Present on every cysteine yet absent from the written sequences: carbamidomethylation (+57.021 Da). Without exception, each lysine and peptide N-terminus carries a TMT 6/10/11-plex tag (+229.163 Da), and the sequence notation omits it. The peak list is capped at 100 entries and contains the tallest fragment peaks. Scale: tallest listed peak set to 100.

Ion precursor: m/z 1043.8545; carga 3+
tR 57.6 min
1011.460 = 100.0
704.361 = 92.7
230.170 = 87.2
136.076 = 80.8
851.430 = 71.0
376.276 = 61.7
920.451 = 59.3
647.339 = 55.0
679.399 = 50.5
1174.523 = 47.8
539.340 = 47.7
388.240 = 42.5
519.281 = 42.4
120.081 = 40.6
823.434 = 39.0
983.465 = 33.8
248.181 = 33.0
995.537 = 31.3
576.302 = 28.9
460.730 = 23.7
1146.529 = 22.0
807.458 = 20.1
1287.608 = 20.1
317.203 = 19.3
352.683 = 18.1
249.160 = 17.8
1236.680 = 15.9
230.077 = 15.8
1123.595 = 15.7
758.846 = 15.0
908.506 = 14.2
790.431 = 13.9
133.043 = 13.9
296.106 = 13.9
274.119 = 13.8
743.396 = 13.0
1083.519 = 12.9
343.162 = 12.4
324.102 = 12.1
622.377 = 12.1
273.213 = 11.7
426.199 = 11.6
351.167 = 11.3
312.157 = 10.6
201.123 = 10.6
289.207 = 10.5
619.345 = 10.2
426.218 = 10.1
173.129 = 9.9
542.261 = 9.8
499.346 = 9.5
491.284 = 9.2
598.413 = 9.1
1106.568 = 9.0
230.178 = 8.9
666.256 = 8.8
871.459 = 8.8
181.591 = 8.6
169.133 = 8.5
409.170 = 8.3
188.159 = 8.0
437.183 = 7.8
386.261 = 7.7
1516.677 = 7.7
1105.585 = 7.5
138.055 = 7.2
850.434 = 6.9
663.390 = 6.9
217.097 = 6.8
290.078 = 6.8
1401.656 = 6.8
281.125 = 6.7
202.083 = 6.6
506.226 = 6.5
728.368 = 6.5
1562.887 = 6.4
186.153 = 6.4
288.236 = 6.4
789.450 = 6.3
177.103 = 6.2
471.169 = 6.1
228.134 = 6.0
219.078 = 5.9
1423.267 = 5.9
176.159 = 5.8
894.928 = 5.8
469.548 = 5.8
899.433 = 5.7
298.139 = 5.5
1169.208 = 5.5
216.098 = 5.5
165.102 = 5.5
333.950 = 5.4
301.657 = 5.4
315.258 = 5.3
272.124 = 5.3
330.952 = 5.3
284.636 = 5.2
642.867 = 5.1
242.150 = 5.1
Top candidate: SAMGAGFCYINDLTVIQSTQGM(+15.99)YK - almost certain
PTMs: oxidation on M22
Chemical formula: C131[13C]8H219N31[15N]2O42S3
Precursor mass error: +1.0 ppm
Matched intensity: 71%
Backbone bonds with an ion: 16 of 23
Measured neutral mass: 3128.542 Da
Assigned peaks: 376.276 (y1), 539.340 (y2), 743.396 (y4), 871.459 (y5), 317.203 (b1), 388.240 (b2), 519.281 (b3), 576.302 (b4), 647.339 (b5), 704.361 (b6), 851.430 (b7), 1011.460 (b8), 1174.523 (b9), 1287.608 (b10), 1401.656 (b11), 1516.677 (b12), 622.377 (y3-CH4SO), 679.399 (y4-CH4SO), 807.458 (y5-CH4SO), 908.506 (y6-CH4SO), 995.537 (y7-CH4SO), 1123.595 (y8-CH4SO), 1236.680 (y9-CH4SO), 289.207 (a1), 491.284 (a3), 619.345 (a5), 823.434 (a7), 983.465 (a8), 1146.529 (a9), 173.129 (TV-CO internal), 201.123 (TV internal), 202.083 (ND-CO internal), 216.098 (QS internal), 228.134 (IN internal), 230.077 (ND internal), 242.150 (IQ internal), 296.106 (CY-CO internal), 324.102 (CY internal), 343.162 (IND internal), 437.183 (CYI internal), 471.169 (FCY internal), 506.226 (YIND internal), 120.081 (F immonium), 133.043 (C(cam) immonium), 136.076 (Y immonium), 230.170 (tag ion)

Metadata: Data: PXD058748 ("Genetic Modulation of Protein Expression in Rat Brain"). Species sampled: Rattus norvegicus. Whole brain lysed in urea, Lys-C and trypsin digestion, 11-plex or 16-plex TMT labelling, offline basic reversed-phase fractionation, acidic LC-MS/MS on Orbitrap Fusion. Digestion: trypsin. Fragmentation was carried out by HCD, with Orbitrap Fusion as the instrument.